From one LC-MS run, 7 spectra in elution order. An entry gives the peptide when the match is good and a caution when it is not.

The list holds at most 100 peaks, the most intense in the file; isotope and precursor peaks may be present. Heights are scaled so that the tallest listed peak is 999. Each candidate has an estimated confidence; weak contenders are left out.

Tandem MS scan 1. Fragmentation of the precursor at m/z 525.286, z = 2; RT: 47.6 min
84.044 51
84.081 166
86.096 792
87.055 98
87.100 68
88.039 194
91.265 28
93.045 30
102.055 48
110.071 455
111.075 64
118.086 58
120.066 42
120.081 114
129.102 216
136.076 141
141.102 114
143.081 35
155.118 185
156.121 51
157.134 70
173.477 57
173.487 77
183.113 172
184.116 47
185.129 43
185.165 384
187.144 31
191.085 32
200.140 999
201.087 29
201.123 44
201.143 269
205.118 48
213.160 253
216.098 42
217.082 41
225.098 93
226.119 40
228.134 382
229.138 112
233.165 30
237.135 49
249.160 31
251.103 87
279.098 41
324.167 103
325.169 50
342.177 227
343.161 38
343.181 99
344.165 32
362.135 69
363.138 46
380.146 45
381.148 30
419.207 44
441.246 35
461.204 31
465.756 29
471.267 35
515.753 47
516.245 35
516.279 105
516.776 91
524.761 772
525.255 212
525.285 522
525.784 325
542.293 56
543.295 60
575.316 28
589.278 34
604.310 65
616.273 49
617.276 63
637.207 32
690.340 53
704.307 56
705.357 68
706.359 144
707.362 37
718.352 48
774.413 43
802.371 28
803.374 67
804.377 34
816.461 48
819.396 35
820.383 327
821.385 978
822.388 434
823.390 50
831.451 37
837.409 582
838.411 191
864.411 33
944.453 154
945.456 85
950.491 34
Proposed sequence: no peptide assigned
Seems to contain ions of: NIDYTVHSV [z=2] - y1 = 118.086, y2 = 205.118, b2 = 228.134, y3 = 342.177, b3 = 343.161, y4 = 441.246, y5 = 542.293, y6 = 705.357, y7 = 820.383

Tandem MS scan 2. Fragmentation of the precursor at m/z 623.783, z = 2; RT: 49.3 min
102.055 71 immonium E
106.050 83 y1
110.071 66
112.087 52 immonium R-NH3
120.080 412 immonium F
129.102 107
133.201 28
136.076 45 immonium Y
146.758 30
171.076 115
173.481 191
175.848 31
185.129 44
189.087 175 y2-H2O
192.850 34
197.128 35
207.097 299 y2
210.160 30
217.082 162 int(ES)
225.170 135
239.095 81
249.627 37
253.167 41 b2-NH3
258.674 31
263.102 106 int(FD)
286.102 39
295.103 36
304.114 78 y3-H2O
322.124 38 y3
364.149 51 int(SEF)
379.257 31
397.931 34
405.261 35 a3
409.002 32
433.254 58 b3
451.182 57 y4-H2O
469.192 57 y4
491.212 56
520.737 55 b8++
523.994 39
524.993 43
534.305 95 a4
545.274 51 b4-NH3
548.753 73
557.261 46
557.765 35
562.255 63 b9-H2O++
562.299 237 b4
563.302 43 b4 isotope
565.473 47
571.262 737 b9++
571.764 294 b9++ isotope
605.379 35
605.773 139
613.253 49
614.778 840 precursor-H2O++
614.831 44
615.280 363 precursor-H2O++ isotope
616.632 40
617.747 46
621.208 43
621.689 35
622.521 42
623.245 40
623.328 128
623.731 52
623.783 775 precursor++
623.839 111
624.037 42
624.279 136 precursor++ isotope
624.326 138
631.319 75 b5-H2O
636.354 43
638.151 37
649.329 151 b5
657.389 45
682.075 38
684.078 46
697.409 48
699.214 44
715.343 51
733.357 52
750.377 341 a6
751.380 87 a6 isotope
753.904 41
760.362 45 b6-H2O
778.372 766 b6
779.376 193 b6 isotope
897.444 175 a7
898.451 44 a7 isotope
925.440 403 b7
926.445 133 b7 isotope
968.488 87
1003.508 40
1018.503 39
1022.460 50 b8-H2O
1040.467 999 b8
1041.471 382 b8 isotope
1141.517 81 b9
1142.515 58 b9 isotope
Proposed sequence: RLYESEFDTS
Chance of being right: 0.98
Modified residues: none | Calculated monoisotopic mass: 1245.5513 Da | Source protein: DmX-like protein 1 (DMXL1, Q9Y485)

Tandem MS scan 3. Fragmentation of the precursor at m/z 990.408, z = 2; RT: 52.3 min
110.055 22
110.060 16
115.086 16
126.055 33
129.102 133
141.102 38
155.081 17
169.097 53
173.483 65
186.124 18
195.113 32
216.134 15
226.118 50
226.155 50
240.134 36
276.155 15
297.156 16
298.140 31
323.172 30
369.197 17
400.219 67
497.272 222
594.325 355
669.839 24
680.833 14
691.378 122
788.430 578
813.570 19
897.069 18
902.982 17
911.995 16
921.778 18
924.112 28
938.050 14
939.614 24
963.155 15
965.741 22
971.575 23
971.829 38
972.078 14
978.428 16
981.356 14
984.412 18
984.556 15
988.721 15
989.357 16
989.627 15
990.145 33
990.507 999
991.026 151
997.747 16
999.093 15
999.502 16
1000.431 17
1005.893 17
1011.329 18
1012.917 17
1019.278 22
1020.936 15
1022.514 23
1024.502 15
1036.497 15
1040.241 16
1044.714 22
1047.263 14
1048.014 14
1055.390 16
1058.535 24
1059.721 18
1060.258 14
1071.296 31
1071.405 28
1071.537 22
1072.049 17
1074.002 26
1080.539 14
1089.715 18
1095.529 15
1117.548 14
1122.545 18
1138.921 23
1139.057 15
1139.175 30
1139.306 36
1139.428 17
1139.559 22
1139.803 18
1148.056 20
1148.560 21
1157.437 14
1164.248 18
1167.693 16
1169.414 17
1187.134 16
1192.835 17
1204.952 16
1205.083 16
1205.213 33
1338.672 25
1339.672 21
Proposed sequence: not identified

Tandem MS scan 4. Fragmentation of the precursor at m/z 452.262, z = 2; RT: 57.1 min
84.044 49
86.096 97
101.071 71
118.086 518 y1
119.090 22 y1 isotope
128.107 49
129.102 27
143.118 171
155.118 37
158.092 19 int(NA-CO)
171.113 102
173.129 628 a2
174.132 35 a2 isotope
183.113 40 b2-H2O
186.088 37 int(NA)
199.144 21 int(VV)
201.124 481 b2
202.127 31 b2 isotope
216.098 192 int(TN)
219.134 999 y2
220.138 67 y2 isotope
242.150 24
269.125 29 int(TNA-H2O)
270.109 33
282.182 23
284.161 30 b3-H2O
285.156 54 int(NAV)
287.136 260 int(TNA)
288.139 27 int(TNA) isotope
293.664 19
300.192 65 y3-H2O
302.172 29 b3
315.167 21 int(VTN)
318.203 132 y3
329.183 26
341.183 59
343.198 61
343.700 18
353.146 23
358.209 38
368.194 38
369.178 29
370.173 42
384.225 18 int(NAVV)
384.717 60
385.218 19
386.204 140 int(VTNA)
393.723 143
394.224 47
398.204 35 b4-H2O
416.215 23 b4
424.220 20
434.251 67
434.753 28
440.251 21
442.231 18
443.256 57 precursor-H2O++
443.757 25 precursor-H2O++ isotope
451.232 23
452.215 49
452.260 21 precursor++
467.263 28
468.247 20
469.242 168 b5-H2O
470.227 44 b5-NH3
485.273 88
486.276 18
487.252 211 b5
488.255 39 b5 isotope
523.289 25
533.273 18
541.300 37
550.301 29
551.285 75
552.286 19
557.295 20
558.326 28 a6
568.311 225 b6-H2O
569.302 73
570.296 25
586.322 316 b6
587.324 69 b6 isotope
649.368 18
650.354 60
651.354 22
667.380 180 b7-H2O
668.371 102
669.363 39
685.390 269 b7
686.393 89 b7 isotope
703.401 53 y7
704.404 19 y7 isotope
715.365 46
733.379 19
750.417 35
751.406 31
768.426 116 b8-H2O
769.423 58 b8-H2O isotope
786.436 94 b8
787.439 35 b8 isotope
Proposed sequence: TVTNAVVTV
Chance of being right: 0.95
Modified residues: none | Calculated monoisotopic mass: 902.5073 Da | Source protein: Heat shock cognate 71 kDa protein (HSPA8, P11142)
Apparently also in the isolation window: GLATDVQTV [z=2] - b2 = 171.113, b3 = 242.150, b4 = 343.198, b6 = 557.295, y7 = 733.379

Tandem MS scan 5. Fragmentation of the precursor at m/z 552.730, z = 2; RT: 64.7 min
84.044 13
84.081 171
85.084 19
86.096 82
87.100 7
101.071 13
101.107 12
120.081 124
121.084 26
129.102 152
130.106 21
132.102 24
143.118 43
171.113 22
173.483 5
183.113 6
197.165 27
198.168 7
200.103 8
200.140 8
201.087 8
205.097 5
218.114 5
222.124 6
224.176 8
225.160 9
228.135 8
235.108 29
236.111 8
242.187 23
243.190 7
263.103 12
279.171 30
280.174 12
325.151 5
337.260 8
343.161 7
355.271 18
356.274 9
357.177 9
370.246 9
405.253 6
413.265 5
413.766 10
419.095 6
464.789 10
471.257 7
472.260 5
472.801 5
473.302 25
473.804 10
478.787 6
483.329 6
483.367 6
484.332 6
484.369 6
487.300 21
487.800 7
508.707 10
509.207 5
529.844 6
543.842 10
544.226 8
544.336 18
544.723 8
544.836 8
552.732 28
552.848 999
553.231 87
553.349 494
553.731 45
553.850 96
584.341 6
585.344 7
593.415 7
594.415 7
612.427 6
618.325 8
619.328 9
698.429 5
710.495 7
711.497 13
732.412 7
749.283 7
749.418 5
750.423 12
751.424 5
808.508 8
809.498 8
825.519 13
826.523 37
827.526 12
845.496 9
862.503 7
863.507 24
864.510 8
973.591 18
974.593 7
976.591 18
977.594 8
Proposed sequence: no reliable match

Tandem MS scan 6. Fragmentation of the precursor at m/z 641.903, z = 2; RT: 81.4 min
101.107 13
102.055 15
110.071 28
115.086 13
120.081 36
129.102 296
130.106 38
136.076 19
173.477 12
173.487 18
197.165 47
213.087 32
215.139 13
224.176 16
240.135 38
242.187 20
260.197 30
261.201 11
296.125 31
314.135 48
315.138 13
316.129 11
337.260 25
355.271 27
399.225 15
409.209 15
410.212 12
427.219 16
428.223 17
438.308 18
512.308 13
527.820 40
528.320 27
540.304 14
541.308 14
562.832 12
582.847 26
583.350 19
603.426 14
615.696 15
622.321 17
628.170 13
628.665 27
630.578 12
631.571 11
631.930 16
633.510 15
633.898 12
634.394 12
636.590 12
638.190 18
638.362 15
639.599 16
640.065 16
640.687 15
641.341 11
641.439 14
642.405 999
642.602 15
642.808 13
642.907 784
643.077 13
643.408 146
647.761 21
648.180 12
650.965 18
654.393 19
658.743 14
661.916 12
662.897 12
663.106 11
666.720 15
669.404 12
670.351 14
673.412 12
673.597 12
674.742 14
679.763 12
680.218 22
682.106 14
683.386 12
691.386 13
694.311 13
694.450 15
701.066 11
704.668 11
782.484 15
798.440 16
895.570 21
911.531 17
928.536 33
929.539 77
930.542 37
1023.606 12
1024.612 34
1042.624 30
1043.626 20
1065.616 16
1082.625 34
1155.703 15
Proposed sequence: no reliable match

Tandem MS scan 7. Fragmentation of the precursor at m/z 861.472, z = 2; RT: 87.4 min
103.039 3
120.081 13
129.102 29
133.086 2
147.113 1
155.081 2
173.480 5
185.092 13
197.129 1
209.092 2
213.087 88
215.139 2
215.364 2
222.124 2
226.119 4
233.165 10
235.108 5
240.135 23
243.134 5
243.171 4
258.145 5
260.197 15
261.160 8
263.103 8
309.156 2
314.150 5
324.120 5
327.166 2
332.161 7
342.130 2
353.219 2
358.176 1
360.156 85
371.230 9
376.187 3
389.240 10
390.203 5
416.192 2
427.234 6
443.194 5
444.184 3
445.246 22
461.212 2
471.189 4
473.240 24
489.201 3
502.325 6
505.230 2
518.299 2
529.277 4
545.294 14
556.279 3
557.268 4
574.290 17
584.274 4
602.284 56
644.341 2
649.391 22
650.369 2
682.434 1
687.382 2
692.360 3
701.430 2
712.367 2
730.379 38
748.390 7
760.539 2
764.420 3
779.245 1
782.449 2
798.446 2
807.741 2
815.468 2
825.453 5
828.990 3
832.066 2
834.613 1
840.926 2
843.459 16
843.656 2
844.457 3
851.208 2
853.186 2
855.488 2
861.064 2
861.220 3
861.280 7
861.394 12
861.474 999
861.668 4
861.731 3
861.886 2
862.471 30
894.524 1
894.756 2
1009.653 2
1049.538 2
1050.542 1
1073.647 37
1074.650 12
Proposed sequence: no peptide assigned

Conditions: Material from Homo sapiens was analysed. Conditions of this sample: run type: fraction series; strain: SK-N-MC expressing HLA-A*02:01; material: cells; health: Ewing sarcoma; treatment: interferon gamma; dose: 100 IU/mL; time: 24 h; extract: HLA class I peptides (bb7.2 immunoprecipitation); fraction: 5. Which protease was used? None; the peptides were measured undigested. These are HCD spectra acquired on Orbitrap Fusion.